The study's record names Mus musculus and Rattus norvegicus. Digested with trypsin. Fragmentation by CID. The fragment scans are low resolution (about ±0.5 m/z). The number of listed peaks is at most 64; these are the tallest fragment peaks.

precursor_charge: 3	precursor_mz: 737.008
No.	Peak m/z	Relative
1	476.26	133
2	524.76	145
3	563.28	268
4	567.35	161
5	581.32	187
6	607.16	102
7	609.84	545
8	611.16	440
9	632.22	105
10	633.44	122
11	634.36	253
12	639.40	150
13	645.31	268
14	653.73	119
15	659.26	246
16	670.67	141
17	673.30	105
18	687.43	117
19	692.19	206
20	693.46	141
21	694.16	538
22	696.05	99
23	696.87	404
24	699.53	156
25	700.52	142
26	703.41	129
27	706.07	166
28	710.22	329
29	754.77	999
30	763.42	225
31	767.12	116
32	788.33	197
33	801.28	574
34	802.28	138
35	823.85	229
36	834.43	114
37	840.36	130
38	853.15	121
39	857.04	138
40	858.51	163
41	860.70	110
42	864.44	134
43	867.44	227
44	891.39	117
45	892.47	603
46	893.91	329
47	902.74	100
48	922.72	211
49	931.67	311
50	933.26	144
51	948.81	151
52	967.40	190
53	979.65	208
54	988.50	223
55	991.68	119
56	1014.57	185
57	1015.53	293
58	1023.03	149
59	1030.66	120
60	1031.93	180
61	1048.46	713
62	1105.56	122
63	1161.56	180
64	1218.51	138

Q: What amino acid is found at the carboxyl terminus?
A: Lysine (K)

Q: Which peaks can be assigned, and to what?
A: {"y4": 476.26, "y5": 563.28, "y6": 634.36, "y7": 763.42, "y8": 892.47, "y13++": 703.41, "b11": 1218.51, "b11++": 609.84, "b12++": 659.26, "b14++": 788.33, "b15++": 823.85, "b16++": 867.44, "b17++": 931.67, "b18++": 988.50, "b19++": 1031.93, "b16-H2O++": 858.51, "y10++ or b9++": 524.76, "b10++ or y11++": 581.32, "b9 or y10": 1048.46, "b10 or y11": 1161.56}

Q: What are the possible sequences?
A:
1) AIEKDSC[Carbamidomethyl]EDIGVEEASELSK 99%

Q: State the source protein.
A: Adenylate cyclase type 9 (Adcy9, P51830, Mus musculus), residues 1327 to 1346.

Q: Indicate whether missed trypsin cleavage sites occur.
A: 1: after K4.

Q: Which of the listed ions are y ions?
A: y4, y5, y6, y7, y8 and y13.

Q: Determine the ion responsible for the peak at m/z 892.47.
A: The peak at m/z 892.47 is the ion y8, which here means the last 8 residues (EEASELSK), charge 1+.